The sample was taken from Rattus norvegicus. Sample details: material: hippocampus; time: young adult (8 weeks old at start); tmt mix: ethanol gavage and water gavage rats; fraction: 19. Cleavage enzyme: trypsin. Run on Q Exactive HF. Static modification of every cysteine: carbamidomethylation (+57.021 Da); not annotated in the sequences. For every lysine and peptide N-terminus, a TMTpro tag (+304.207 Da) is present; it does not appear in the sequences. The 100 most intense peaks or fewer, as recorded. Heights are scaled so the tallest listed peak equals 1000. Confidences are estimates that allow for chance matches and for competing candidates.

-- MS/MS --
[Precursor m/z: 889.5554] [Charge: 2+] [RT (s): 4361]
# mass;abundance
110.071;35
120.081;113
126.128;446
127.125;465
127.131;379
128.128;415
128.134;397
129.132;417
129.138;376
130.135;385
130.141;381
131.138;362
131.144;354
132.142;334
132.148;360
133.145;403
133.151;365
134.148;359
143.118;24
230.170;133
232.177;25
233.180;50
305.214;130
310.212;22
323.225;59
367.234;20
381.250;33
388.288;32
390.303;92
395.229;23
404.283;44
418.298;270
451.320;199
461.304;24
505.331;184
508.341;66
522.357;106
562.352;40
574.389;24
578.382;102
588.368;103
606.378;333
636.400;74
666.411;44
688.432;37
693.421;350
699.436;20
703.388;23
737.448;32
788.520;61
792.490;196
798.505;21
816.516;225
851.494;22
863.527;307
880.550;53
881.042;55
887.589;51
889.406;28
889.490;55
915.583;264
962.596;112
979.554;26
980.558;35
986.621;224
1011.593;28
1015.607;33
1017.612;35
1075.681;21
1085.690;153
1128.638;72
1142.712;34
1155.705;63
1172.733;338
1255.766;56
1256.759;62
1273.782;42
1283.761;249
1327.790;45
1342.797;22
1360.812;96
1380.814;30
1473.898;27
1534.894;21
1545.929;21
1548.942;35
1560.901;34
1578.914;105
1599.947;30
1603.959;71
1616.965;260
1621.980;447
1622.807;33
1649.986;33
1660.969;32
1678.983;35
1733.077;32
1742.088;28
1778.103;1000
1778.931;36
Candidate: LSTPLVAVGNAK - 99%
Modified residues: only the fixed ones | Formula: C68[13C]14H142N16[15N]4O22 | Calculated mass: 1777.0959 Da | Intensity explained: 81% | Cleavages seen: 11 of 11 | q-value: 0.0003 | Source protein: CLIP-associating protein 2 (Clasp2, Q99JD4) | Position in protein: 435-446 | Protein's organism: Rattus norvegicus | Order not shown by the fragments: none
Assigned peaks: precursor at 1778.103 | reporter ion at 127.125 | reporter ion at 126.128 | reporter ion at 129.132 | reporter ion at 128.128 | reporter ion at 133.145 | reporter ion at 128.134 | reporter ion at 130.135 | reporter ion at 130.141 | reporter ion at 127.131 | reporter ion at 129.138 | reporter ion at 133.151 | reporter ion at 131.138 | reporter ion at 132.148 | reporter ion at 134.148 | reporter ion at 131.144 | y4 at 693.421 | y9 at 1172.733 | reporter ion at 132.142 | b3 at 606.378 | y6 at 863.527 | b1 at 418.298 | b6 at 915.583 | b5 at 816.516 | b7 at 986.621 | y1 at 451.320 | y5 at 792.490 | b2 at 505.331 | b8 at 1085.690 | intact tag at 305.214 | y7 at 962.596 | y2 at 522.357 | b3-H2O at 588.368 | a3 at 578.382 | y11 at 1360.812 | a1 at 390.303 | y3 at 636.400 | y9-NH3 at 1155.705 | b10 at 1256.759 | a5 at 788.520 | y10-H2O at 1255.766 | precursor-H2O++ at 880.550 | a6 at 887.589 | b11 at 1327.790 | y10 at 1273.782 | b9 at 1142.712 | int PLVA at 381.250 | int PLV at 310.212 | y11-H2O at 1342.797 | y8 at 1075.681 | b5-H2O at 798.505